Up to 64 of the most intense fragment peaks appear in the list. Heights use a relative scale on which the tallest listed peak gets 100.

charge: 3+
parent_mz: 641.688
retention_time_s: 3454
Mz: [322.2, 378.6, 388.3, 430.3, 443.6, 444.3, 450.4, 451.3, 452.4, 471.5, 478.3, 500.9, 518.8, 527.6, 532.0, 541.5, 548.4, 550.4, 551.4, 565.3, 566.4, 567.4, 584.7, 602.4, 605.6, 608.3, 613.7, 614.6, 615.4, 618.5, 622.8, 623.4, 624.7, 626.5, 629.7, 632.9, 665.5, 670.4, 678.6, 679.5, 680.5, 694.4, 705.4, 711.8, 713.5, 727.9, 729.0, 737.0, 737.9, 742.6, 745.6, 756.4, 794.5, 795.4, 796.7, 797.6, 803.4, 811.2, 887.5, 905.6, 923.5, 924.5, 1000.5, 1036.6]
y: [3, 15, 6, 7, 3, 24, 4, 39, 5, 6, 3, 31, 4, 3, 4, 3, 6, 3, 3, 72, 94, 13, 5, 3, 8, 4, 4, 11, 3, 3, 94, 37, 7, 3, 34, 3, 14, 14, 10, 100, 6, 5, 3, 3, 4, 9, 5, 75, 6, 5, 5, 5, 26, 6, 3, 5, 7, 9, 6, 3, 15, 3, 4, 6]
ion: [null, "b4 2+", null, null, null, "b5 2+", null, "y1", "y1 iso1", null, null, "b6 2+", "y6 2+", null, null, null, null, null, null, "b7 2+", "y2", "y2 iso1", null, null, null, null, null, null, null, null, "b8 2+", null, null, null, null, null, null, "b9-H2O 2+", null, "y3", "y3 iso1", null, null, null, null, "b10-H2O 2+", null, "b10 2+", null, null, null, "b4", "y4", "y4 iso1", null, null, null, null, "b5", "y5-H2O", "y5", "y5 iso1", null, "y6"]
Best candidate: [TMTpro]-HSNLMLEDLDK[TMTpro]
Confidence in the match: 99%
PTMs: a TMTpro tag on the N-terminus and a TMTpro tag on K11
Explained intensity: 71%
Species: Homo sapiens
Neutral mass: 1922.042 Da

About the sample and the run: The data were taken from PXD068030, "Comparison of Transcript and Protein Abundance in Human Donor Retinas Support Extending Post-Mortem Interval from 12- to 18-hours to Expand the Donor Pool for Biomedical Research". This one is from Homo sapiens. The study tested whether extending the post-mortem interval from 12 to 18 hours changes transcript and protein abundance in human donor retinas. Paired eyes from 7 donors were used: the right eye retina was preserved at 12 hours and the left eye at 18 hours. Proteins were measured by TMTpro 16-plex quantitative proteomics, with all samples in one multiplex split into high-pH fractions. Sample conditions: material: retina (macular punch inferior to fovea); mixed in multiplex: post-mortem interval 12 h and 18 h, 7 donors; fraction: high pH fraction 26% acetonitrile. Digested with trypsin. Fragmentation was carried out by CID, with Orbitrap Eclipse as the instrument. Fragment masses are of low resolution, good to about 0.5 m/z.